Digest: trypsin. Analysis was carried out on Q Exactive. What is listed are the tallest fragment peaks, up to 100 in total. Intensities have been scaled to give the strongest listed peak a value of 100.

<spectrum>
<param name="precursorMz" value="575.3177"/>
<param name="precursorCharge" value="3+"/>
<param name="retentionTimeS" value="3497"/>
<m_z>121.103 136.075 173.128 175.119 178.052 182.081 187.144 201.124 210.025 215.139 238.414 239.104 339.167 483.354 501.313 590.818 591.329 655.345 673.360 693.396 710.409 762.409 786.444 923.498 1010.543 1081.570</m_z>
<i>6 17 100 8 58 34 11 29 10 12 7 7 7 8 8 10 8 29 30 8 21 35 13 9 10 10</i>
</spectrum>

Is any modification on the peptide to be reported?
None to report.

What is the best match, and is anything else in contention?
TVTLEVASHLGDNLVR (near certain)

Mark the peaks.
173.128	a2
175.119	y1
187.144	TL-CO internal
201.124	b2
215.139	TL internal
501.313	y4
590.818	y11²⁺
655.345	y12²⁺
673.360	y6
762.409	y14²⁺
786.444	y7
923.498	y8
1010.543	y9
1081.570	y10